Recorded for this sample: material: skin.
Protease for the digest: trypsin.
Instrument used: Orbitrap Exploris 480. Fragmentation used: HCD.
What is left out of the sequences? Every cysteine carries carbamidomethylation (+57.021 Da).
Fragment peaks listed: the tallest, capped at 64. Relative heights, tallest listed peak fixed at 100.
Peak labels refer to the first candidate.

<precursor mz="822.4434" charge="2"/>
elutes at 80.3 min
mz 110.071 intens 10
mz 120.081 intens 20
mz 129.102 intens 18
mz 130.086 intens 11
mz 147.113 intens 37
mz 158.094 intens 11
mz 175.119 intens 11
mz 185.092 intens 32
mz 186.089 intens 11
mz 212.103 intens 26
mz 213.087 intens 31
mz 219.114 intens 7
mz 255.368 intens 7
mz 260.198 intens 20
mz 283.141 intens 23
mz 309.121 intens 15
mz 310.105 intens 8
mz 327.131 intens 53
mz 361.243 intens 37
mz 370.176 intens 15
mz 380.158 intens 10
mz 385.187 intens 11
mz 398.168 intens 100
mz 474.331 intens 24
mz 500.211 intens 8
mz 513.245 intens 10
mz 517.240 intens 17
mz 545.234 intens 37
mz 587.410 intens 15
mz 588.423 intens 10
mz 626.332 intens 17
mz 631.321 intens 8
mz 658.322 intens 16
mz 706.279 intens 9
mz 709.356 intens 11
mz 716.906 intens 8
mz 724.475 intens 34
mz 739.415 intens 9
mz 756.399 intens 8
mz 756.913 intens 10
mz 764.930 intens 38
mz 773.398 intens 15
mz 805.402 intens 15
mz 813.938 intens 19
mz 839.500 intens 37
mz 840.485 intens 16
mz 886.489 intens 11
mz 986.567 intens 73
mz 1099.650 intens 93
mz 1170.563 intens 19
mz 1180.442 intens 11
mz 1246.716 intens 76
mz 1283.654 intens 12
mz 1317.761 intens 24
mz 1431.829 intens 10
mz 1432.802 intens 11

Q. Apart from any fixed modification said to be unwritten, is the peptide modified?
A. Nope.

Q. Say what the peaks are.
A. [(147.113, "y1"), (260.198, "y2"), (361.243, "y3"), (474.331, "y4"), (587.410, "y5"), (724.475, "y6"), (839.500, "y7"), (986.567, "y8"), (1099.650, "y9"), (1246.716, "y10"), (1317.761, "y11"), (764.930, "y13^2"), (213.087, "b2"), (327.131, "b3"), (398.168, "b4"), (545.234, "b5"), (658.322, "b6"), (805.402, "b7"), (1170.563, "b10"), (1283.654, "b11"), (129.102, "y1-H2O"), (130.086, "y1-NH3"), (309.121, "b3-H2O"), (310.105, "b3-NH3"), (380.158, "b4-H2O"), (185.092, "a2"), (517.240, "a5"), (813.938, "p-NH3^2"), (158.094, "int NA-CO"), (186.089, "int NA"), (212.103, "int PN"), (219.114, "int AF"), (283.141, "int PNA"), (513.245, "int LFDH"), (110.071, "imm(H)"), (120.081, "imm(F)")]

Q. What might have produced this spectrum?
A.
#1 DPNAFLFDHLLTLK (confidence 99%)

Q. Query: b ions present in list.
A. b2, b3, b4, b5, b6, b7, b10 and b11.